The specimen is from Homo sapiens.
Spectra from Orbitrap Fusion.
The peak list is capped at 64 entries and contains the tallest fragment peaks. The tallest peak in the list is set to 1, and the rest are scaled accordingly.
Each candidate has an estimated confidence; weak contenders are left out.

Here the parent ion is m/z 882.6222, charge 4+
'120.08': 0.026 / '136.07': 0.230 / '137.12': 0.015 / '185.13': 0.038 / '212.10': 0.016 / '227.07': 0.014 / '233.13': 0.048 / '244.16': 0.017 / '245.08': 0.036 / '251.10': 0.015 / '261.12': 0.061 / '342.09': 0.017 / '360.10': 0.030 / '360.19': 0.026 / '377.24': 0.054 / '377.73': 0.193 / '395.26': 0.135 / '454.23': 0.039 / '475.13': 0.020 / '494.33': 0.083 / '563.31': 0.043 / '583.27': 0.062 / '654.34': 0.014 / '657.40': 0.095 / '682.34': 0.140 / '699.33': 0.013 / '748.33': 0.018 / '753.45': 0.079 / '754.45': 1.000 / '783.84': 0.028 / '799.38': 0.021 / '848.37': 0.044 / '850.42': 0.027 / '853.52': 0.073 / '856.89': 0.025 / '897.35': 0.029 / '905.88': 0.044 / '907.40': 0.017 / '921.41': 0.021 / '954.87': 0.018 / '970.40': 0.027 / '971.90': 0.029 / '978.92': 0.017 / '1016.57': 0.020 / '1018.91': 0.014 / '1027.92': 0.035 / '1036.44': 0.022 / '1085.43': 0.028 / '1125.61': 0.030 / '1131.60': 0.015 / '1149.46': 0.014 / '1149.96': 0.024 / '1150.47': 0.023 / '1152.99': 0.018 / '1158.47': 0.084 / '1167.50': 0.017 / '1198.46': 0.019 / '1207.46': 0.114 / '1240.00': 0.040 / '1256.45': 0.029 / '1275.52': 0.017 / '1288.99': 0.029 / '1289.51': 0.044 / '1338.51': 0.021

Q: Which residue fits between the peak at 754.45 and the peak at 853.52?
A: Between the peaks lies a gap of 99.07, matching valine (V), for which the residue mass is 99.07.

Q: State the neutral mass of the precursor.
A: Take the m/z, subtract 1.00728, multiply what remains by 4, and you get 3526.460 Da.

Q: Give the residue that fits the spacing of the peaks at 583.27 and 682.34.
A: gap=99.07; residue=valine (V); residue mass=99.07

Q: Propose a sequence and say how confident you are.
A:
1. AR(+10)TDEVPAGGS(ph)R(+10)S(ph)EAEDEDDEDYVPYVPLR(+10) | 99%

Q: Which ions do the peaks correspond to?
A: 136.07 imm(Y); 185.13 y1; 227.07 internal DE-H2O; 233.13 internal PY-CO; 245.08 internal DE; 261.12 internal PY; 342.09 internal DED-H2O; 360.10 internal DED; 360.19 internal YVP; 377.73 y6++; 395.26 y3; 454.23 b4; 475.13 internal DEDD; 494.33 y4; 583.27 b5; 654.34 a6; 657.40 y5; 682.34 b6; 748.33 b14-H3PO4++; 754.45 y6; 783.84 b15-H3PO4++; 848.37 b16-H3PO4++; 850.42 b8; 853.52 y7; 897.35 b16++; 905.88 b17-H3PO4++; 954.87 b17++; 970.40 b18-H3PO4++; 1016.57 y8; 1027.92 b19-H3PO4++; 1085.43 b20-H3PO4++; 1131.60 y9; 1149.96 b21-H3PO4++; 1150.47 b21-H3PO4++ iso1; 1207.46 b22-H3PO4++; 1256.45 b22++; 1288.99 b23-H3PO4++; 1289.51 b23-H3PO4++ iso1

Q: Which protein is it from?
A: Probable ATP-dependent RNA helicase DDX41 (DDX41, Q9UJV9), residues 11 to 40.

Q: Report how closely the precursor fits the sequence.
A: Calc. m/z 882.6221, error +0.1 ppm.